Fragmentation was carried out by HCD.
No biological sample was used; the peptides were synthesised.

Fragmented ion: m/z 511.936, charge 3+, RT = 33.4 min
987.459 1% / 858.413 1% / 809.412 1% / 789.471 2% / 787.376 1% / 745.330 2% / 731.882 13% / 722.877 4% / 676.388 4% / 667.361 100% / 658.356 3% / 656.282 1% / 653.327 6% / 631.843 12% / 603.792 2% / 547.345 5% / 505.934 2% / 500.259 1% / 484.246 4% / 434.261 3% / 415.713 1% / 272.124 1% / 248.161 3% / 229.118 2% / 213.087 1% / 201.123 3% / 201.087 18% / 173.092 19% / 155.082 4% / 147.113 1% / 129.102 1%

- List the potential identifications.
  AEAGRMELELSVTK
Posterior probability: 99%
Competing matches: none close

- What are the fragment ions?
  667.36 is y12^2, 173.09 is a2, 201.09 is b2, 731.88 is y13^2, 631.84 is y11^2, 547.35 is y5, 722.88 is y13-18^2, 676.39 is y6, 201.12 is LS internal, 434.26 is y4, 658.36 is y12-18^2, 248.16 is y2, 745.33 is b7, 789.47 is y7, 505.93 is parent-18^3, 129.10 is y1-18, 147.11 is y1, 272.12 is b3, 858.41 is b8, 987.46 is b9

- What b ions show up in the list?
  b2, b3, b7, b8 and b9.

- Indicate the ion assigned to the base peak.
  The peak at m/z 667.361 comes from y12^2, that is, the last 12 residues (AGRMELELSVTK), charge 2+.

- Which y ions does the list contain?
  y1, y2, y4, y5, y6, y7, y11, y12 and y13.